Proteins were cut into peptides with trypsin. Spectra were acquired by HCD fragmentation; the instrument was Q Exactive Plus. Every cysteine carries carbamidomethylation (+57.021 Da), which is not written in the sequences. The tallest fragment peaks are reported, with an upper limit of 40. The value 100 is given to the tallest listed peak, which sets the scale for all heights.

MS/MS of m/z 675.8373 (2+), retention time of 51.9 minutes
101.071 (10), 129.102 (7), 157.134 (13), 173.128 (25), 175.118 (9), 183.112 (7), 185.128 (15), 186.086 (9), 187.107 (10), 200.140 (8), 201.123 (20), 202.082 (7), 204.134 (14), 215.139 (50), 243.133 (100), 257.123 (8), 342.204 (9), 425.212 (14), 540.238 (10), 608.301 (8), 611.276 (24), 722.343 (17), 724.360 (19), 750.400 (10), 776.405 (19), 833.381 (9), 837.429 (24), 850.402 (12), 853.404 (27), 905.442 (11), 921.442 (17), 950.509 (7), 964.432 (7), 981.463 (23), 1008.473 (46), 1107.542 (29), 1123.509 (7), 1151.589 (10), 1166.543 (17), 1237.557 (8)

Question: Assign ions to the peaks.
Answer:
| m/z | ion |
|---|---|
| 175.12 | y1 +R |
| 425.21 | y3 +YS |
| 540.24 | y4 +D |
| 611.28 | y5 +A |
| 724.36 | y6 +L |
| 853.40 | y7 +E |
| 981.46 | y8 +Q |
| 1166.54 | y10 +GQ |
| 1237.56 | y11 +A |
| 185.13 | b2 +LA |
| 964.43 | y8-NH3 |
| 157.13 | a2 |
| 257.12 | AGQ internal |
| 101.07 | imm(Q) |

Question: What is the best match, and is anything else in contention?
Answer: LAGQQELADYSR
Estimated probability: 0.99
Close rivals: n/a
Likely interfering peptide: SLSNLSSINTSTK/2 at m/z 676.36, with b2 201.12, y7 750.40, y8 837.43, y9 950.51, y11 1151.59